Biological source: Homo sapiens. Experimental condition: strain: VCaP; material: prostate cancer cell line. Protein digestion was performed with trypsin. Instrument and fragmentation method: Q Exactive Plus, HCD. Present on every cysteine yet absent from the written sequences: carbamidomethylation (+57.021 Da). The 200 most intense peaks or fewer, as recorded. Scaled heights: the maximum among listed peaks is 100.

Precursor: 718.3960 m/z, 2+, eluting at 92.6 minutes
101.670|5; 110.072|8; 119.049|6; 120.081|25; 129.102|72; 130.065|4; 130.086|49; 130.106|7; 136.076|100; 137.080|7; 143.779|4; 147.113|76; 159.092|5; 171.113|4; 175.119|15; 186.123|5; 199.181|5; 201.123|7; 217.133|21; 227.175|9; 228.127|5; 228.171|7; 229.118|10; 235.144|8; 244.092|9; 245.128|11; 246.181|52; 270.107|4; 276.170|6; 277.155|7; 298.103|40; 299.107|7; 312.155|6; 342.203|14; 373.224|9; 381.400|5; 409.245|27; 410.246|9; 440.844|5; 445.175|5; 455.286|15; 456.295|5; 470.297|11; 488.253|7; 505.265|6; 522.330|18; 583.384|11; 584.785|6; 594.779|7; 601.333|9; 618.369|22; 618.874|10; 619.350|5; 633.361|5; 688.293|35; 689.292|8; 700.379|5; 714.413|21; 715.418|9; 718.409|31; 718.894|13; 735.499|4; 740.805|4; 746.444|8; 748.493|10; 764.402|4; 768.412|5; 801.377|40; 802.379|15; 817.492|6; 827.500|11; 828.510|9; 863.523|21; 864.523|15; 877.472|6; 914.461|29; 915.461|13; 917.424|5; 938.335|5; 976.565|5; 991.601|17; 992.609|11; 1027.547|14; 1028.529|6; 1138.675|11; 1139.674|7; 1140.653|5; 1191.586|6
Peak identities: 120.08 immonium F | 129.10 y1-H2O | 130.09 y1-NH3 | 130.11 y1-H2O iso1 | 136.08 immonium Y | 137.08 immonium Y iso1 | 147.11 y1 | 199.18 int. II-CO | 201.12 int. DI-CO | 217.13 int. PF-CO | 227.18 int. II | 228.17 y2-H2O | 229.12 int. DI | 245.13 int. PF | 246.18 y2 | 270.11 a3 | 276.17 int. FK | 277.16 int. LY | 298.10 b3 | 299.11 b3 iso1 | 342.20 int. DII | 373.22 int. PFK | 409.25 y3 | 410.25 y3 iso1 | 445.18 b4 | 455.29 int. DIIL | 470.30 int. KDII | 488.25 int. DPFK | 505.27 b9-H2O(2+) | 522.33 y4 | 601.33 int. PFKDI | 618.37 y10(2+) | 618.87 y10(2+) iso1 | 688.29 b6 | 689.29 b6 iso1 | 714.41 int. PFKDII | 715.42 int. PFKDII iso1 | 748.49 y6 | 801.38 b7 | 802.38 b7 iso1 | 863.52 y7 | 864.52 y7 iso1 | 914.46 b8 | 915.46 b8 iso1 | 1027.55 b9 | 1138.68 y9 | 1139.67 y9 iso1
Leading candidate: [Formyl]-GDPFKDIILYVK
Chance of being right: 0.90
Formula: C69H106N14O19
Explained intensity: 76%
Bond coverage: 10 of 11
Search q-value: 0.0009
From protein: eIF5-mimic protein 2 (BZW1, Q7L1Q6)
Location: 268-279
Precursor neutral mass: 1434.777 Da
Order taken from the database: G1-D2